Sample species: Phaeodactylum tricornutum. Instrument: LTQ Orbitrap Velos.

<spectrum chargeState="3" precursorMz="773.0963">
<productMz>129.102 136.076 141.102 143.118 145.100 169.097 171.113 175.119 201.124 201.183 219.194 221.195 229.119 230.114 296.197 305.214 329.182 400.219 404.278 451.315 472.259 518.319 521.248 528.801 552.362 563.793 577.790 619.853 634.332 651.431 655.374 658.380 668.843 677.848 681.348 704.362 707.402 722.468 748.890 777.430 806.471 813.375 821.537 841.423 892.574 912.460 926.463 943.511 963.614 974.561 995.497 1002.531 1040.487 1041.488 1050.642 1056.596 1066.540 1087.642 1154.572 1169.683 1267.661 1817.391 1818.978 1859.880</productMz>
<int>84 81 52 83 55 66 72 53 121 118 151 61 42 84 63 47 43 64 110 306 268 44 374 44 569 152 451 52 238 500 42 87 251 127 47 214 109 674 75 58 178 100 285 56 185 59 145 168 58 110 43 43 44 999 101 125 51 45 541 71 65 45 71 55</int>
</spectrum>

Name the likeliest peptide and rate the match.
(itraq8)-VNS(ph)AGLDILSAAVAVTK(itraq8)
Confidence: 99%
Alternative assignments: none close

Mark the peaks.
{"internal GL-CO": 143.118, "internal GL": 171.113, "internal LS": 201.124, "internal LD": 229.119, "internal SAA": 230.114, "cleaved tag": 305.214, "internal SAAV": 329.182, "b1": 404.278, "y1": 451.315, "b2": 518.319, "y2": 552.362, "y3": 651.431, "b4-H3PO4": 658.380, "y4": 722.468, "b5": 813.375, "y5": 821.537, "y6": 892.574, "b6": 926.463, "b7-H3PO4": 943.511, "y7": 963.614, "b7": 1041.488, "y8": 1050.642, "b8-H3PO4": 1056.596, "b8": 1154.572, "b9-H3PO4": 1169.683, "b9": 1267.661}

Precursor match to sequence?
Theory gives m/z 773.1045; the error is then -10.5 ppm.

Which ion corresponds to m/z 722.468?
m/z 722.468 is identified as y4, representing the last 4 residues (AVTK), charge 1+.

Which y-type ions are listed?
y1, y2, y3, y4, y5, y6, y7 and y8.

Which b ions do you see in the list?
b1, b2, b5, b6, b7, b8 and b9.